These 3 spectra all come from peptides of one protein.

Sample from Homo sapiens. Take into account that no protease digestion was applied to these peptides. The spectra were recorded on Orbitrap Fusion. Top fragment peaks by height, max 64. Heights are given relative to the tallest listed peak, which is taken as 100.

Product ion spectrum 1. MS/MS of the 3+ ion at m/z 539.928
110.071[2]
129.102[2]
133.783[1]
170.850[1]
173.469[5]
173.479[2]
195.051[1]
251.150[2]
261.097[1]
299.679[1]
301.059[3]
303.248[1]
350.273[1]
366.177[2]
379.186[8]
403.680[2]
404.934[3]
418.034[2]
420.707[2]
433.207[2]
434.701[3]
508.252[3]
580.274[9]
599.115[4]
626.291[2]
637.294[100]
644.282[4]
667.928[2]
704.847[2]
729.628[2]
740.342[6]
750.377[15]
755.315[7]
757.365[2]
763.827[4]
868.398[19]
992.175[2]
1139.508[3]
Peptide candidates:
1. IDIHM[Oxidation]NQIGFERE (confident)
Fragment matches: {"immonium H": 110.07, "IH internal": 251.15, "DIH internal": 366.18, "y3": 433.21, "b7^2+": 434.70, "y4": 580.27, "b5": 626.29, "y5": 637.29, "b6": 740.34, "y6": 750.38, "b7": 868.40, "y9": 1139.51}

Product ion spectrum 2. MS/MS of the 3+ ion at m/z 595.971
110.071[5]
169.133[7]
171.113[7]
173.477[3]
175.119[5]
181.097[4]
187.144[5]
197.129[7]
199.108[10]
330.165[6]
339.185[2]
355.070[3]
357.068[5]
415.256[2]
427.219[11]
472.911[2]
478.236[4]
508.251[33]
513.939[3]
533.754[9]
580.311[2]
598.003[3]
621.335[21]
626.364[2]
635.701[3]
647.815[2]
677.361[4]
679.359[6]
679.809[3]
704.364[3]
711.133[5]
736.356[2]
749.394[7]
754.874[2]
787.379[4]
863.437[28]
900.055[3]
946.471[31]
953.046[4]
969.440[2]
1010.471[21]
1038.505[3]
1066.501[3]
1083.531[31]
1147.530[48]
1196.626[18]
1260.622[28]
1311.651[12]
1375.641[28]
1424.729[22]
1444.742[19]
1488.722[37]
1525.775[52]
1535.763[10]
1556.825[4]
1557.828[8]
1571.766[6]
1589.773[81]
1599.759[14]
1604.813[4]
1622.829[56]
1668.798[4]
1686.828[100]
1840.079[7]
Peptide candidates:
1. VPTIDIHM[Oxidation]NQIGFER (confident)
Fragment matches: {"immonium H": 110.07, "a2": 169.13, "IG internal": 171.11, "y1": 175.12, "PT-18 internal": 181.10, "b2": 197.13, "PT internal": 199.11, "TID internal": 330.17, "PTID internal": 427.22, "y4": 508.25, "y5": 621.34, "PTIDIH internal": 677.36, "y11-17^2+": 679.81, "y12-17^2+": 736.36, "y6": 749.39, "y7": 863.44, "y8-64": 946.47, "y8": 1010.47, "y9-64": 1083.53, "y9": 1147.53, "y10": 1260.62, "y11-64": 1311.65, "y11": 1375.64, "y12-64": 1424.73, "y12": 1488.72, "y13-64": 1525.78, "y13-18": 1571.77, "y13": 1589.77, "y14-64": 1622.83, "y14": 1686.83}

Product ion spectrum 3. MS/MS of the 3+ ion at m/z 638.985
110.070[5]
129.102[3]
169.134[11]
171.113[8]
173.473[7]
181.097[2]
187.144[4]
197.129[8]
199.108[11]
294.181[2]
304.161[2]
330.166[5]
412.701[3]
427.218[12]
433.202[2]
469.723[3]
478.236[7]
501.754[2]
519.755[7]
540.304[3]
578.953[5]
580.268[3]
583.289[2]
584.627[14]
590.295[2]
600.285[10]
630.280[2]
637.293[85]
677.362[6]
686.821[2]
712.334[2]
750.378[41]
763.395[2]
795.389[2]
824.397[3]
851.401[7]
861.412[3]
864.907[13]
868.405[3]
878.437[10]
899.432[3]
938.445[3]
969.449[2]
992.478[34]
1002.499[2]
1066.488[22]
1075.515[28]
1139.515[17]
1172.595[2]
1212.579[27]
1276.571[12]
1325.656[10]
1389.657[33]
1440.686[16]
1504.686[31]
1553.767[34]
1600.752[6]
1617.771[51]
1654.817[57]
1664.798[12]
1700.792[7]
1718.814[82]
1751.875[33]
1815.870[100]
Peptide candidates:
1. VPTIDIHM[Oxidation]NQIGFERE (confident)
Fragment matches: {"immonium H": 110.07, "a2": 169.13, "IG internal": 171.11, "PT-18 internal": 181.10, "b2": 197.13, "PT internal": 199.11, "y2": 304.16, "TID internal": 330.17, "PTID internal": 427.22, "y3": 433.20, "PTIDI internal": 540.30, "y4": 580.27, "b10^2+": 583.29, "y10-17^2+": 630.28, "y5": 637.29, "PTIDIH internal": 677.36, "y11-17^2+": 686.82, "y6": 750.38, "y14-17^2+": 851.40, "y7-17": 861.41, "y7": 878.44, "y15-18^2+": 899.43, "y8": 992.48, "y9-64": 1075.52, "y9": 1139.52, "y10-64": 1212.58, "y10": 1276.57, "y11-64": 1325.66, "y11": 1389.66, "y12-64": 1440.69, "y12": 1504.69, "y13-64": 1553.77, "y13-17": 1600.75, "y13": 1617.77, "y14-64": 1654.82, "y14-18": 1700.79, "y14": 1718.81, "y15-64": 1751.88, "y15": 1815.87}

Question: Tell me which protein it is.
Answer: Procollagen-lysine,2-oxoglutarate 5-dioxygenase 1 (PLOD1, Q02809).

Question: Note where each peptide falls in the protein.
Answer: VPTIDIHMNQIGFER (596-610), VPTIDIHMNQIGFERE (596-611), IDIHMNQIGFERE (599-611).

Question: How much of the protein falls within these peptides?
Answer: 2% of the protein: 16 of 727 residues.